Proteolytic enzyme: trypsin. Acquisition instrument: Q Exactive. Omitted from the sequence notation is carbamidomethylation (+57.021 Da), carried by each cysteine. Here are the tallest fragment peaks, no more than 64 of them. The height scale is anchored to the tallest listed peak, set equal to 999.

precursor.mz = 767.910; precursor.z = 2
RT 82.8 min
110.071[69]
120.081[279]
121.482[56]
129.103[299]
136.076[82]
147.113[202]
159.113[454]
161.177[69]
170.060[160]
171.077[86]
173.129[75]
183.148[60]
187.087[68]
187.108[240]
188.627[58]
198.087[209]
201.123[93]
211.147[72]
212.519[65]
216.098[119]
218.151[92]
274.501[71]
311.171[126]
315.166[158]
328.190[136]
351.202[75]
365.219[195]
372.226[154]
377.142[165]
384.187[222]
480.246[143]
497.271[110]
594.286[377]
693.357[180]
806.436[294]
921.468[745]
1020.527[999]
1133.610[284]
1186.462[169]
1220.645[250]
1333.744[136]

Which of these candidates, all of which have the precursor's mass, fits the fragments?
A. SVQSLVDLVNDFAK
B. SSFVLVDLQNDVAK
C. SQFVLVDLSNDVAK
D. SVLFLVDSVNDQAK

SVQSLVDLVNDFAK, labeled A.

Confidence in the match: near certain, 99%
Assigned peaks:
120.081  immonium F
129.103  y1-H2O
147.113  y1
159.113  a2
187.108  b2
198.087  internal QS-H2O
201.123  y2-NH3
216.098  internal QS
218.151  y2
315.166  b3
365.219  y3
384.187  b4-H2O
480.246  y4
497.271  b5-H2O
594.286  y5
693.357  y6
806.436  y7
921.468  y8
1020.527  y9
1133.610  y10
1220.645  y11